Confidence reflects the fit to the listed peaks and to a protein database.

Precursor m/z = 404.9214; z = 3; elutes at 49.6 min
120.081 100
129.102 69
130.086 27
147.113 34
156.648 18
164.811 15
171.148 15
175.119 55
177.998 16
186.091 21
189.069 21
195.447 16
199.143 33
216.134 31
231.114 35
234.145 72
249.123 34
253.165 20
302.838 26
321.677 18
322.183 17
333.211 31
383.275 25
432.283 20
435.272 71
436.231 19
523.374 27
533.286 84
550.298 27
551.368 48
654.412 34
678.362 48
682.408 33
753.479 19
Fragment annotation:
147.113  y1
234.145  y2
333.211  y3
432.283  y4
383.275  b3
551.368  b5
682.408  b6
129.102  y1-18
130.086  y1-17
216.134  y2-18
523.374  a5
654.412  a6
Candidate peptides: {"LLRPAMVVVSK": "near certain"}
PTMs: none; Formula: C55H101N15O13S; Share of listed intensity explained: 38%; Source protein: Protein GrpE (grpE, B4F059); Position in protein: 193-203; Protein's organism: Proteus mirabilis; Measured neutral mass: 1211.742 Da

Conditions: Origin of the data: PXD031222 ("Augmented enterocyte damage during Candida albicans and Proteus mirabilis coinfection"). Species listed for the study: Candida albicans and Proteus mirabilis HI4320. Peptides were produced with trypsin as the protease. The spectra were recorded on Q Exactive HF.